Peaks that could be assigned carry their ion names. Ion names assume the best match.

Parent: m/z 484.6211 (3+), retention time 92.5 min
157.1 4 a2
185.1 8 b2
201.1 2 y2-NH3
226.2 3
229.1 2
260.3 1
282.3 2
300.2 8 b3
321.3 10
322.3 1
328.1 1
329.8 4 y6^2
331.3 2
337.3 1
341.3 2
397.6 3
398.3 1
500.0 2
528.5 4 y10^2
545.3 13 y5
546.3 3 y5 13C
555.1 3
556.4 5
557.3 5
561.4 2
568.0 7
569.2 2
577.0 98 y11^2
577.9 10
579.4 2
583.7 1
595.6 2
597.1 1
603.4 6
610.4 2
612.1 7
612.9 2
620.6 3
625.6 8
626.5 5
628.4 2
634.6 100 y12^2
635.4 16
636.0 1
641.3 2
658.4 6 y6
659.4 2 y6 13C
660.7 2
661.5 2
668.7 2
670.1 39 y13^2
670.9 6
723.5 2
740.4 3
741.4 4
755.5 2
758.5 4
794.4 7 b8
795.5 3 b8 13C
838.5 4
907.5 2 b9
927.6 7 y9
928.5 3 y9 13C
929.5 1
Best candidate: LADPKPTALVDLAK 99%
Calculated mass: 1450.8395 Da | Mass error: +1.3 ppm | Share of listed intensity explained: 66% | Stretches of unproven order: P6-A8, V10-K14

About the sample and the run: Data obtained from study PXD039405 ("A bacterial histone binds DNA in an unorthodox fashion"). The sample: organism: Bdellovibrio bacteriovorus; material: cells; extract: sucrose gradient top fraction (soluble cytosolic proteins); method: LTQ Orbitrap Velos, CID, 120 min stepped gradient. The digesting enzyme was trypsin. The experiment used CID for fragmentation. Fragment masses are of low resolution, good to about 0.5 m/z.